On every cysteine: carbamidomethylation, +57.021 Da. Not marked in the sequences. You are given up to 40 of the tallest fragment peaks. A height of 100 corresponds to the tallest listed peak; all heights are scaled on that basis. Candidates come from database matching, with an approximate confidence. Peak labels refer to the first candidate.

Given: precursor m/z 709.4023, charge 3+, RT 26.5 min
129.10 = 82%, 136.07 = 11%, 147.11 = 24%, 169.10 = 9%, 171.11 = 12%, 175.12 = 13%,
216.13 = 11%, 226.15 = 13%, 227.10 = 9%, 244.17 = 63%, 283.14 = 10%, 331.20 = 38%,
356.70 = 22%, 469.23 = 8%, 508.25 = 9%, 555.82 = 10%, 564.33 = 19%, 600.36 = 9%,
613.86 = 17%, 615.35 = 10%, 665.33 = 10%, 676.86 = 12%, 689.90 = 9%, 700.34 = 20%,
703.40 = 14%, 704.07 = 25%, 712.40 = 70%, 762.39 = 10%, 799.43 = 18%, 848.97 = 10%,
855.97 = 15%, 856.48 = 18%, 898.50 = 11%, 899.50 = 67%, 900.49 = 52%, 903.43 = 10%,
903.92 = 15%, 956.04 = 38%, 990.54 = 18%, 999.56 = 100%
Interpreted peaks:
129.10,y1-H2O
147.11,y1
216.13,b2
226.15,y2-H2O
244.17,y2
283.14,int(PGAG)
331.20,y3
356.70,y8²⁺
555.82,b10-NH3²⁺
564.33,b10²⁺
613.86,b11²⁺
615.35,y7
703.40,p-H2O³⁺
712.40,y8
799.43,y16²⁺
848.97,b17²⁺
855.97,y17²⁺
856.48,y17²⁺ M+1
898.50,b18²⁺
899.50,y18²⁺
900.49,y10
956.04,y19²⁺
990.54,b20²⁺
999.56,y11
Candidate sequences:
  KSISIQRVSQVSTPGAGVSPK (confidence 99%)
Modified residues: none
Molecular formula: C91H160N28O30
Calculated monoisotopic mass: 2125.1855 Da
Error: -0.2 ppm
Neutral mass: 2125.185 Da
Order taken from the database: K1-S2, Q6-Q10, S12-T13, G15-G17

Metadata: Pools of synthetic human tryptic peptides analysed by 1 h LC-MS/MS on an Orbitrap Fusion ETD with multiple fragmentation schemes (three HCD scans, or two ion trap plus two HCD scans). Recorded for this sample: run type: standard. Fragmented using HCD. Origin: chemical peptide synthesis.